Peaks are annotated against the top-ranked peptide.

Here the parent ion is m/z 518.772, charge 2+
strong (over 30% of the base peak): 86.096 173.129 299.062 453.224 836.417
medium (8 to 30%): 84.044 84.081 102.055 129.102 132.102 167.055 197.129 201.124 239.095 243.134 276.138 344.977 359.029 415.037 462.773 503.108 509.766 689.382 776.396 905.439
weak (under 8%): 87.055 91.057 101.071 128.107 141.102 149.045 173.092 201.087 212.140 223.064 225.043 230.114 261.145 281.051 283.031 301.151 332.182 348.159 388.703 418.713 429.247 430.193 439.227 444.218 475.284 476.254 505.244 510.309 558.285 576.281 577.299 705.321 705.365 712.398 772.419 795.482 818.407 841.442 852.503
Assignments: y1 +L 132.102; y2 +E 261.145; y3 +A 332.182; y6 +KTQ 689.382; y7 +M(ox) 836.417; y7++ 418.713; b2 +SL 201.124; b3 +M(ox) 348.159; b4 +K 476.254; b5 +T 577.299; b6 +Q 705.365; b7 +A 776.396; b7++ 388.703; b8 +E 905.439; b8++ 453.224; y2-H2O 243.134; y7-CH4SO 772.419; y7-H2O 818.407; b7-CH4SO 712.398; b8-CH4SO 841.442; b8-H2O++ 444.218; a2 173.129; prec-H2O++ 509.766; internal-AE-CO 173.092; internal-AE 201.087; internal-TQ 230.114; internal-M(ox)K 276.138; internal-TQA 301.151; internal-KTQA 429.247; internal-TQAE 430.193; internal-M(ox)KTQ 505.244; immonium E-H2O 84.044; immonium K-NH3 84.081; immonium L/I 86.096; immonium Q 101.071; immonium E 102.055
Call: SLM(ox)KTQAEL
Confidence: very high, 99%
PTMs: oxidation on M3
Explained intensity: 59%
Bonds covered: 7 of 8
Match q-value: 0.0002

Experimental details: The sample was prepared from Homo sapiens. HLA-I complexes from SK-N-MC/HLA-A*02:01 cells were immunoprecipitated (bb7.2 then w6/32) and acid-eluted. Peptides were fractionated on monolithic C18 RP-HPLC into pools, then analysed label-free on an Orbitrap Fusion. There was no protease digestion in this experiment. MS2 spectra: HCD, acquired on Orbitrap Fusion.